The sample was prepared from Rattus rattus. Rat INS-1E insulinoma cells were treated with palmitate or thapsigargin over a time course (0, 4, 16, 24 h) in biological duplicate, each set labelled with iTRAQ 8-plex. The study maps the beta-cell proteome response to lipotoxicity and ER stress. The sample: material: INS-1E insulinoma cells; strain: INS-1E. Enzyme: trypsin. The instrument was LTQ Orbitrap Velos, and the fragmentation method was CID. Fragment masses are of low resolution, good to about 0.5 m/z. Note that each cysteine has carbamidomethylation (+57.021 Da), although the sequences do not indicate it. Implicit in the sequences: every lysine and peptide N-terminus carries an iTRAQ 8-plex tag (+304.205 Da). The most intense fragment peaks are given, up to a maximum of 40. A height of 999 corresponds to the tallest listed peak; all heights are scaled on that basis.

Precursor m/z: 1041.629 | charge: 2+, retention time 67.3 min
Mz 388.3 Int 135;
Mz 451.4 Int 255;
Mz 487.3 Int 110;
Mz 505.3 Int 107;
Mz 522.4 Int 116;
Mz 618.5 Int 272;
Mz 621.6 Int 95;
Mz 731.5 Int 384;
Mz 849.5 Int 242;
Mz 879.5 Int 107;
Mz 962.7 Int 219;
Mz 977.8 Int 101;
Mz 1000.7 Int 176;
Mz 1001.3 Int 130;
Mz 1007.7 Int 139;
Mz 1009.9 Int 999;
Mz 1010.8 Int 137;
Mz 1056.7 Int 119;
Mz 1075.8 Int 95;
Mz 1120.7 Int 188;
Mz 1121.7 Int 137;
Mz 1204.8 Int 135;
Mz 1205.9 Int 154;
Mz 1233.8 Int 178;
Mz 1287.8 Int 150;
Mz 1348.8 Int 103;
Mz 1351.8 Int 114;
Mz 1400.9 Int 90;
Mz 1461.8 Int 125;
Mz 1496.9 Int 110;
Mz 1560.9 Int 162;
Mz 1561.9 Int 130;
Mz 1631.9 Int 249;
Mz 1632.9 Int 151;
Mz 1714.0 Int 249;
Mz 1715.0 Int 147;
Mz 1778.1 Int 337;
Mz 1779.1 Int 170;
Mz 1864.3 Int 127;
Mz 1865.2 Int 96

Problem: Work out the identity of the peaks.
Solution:
  451.4 y1
  487.3 b2-H2O
  505.3 b2
  522.4 y2
  618.5 b3
  621.6 y3
  731.5 b4
  849.5 y5
  962.7 y6
  1007.7 b6
  1075.8 y7
  1120.7 b7
  1121.7 b7 isotope
  1204.8 y8
  1233.8 b8
  1351.8 y9
  1461.8 b10
  1560.9 b11
  1561.9 b11 isotope
  1631.9 b12
  1632.9 b12 isotope

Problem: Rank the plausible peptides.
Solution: TVLIM(ox)ELINNVAK
Certainty: firm, 99%

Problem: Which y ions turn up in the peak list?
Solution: y1, y2, y3, y5, y6, y7, y8 and y9.

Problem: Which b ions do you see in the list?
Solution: b2, b3, b4, b6, b7, b8, b10, b11 and b12.

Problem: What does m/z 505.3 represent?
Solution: At m/z 505.3: b2, corresponding to the first 2 residues (TV), charge 1+.

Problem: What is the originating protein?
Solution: ATP synthase F(1) complex catalytic subunit beta, mitochondrial (Atp5f1b, P10719, Rattus norvegicus), residues 213 to 225 (not unique: other genes encoding it, 1).